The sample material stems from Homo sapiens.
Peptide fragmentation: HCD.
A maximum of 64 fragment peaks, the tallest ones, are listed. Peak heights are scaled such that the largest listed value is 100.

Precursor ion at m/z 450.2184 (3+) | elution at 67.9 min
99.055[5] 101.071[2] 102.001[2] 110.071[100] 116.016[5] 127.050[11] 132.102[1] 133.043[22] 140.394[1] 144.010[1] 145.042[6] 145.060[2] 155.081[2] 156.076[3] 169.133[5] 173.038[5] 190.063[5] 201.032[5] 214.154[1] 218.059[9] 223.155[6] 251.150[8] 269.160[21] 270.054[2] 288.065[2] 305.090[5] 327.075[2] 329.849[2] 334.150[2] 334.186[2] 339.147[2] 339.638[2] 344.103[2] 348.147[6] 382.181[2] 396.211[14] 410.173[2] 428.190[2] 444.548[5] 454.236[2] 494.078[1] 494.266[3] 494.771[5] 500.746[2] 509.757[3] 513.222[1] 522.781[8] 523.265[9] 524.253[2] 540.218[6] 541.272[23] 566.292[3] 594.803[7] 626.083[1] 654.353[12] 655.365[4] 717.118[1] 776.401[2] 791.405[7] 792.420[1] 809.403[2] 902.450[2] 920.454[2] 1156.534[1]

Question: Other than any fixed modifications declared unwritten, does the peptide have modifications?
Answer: Yes, this peptide carries carbamidomethylation on C1.

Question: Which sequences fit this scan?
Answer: C[+57.0215]GSGPVHISGQHL
Est. probability: 99%

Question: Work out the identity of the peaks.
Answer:
m/z 110.071: imm(H)
m/z 541.272: y5
m/z 133.043: a1
m/z 269.160: y2
m/z 396.211: y7++
m/z 654.353: y6
m/z 127.050: GS-H2O internal
m/z 523.265: y5-H2O
m/z 218.059: b2
m/z 522.781: y10++
m/z 251.150: y2-H2O
m/z 594.803: y12++
m/z 791.405: y7
m/z 540.218: b6-H2O
m/z 348.147: b7++
m/z 190.063: a2
m/z 305.090: b3
m/z 444.548: parent-NH3+++
m/z 494.266: y9++
m/z 566.292: y11++
m/z 524.253: y5-NH3
m/z 155.081: GP internal
m/z 344.103: b4-H2O
m/z 339.147: b7-H2O++
m/z 334.186: PVH internal
m/z 101.071: imm(Q)
m/z 145.060: GS internal
m/z 454.236: y4
m/z 132.102: y1

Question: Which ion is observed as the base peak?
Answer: Ion: imm(H). m/z: 110.071. Corresponds to the immonium ion of histidine.

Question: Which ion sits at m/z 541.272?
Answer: Ion y5 is the peak at m/z 541.272: the last 5 residues (SGQHL), charge 1+.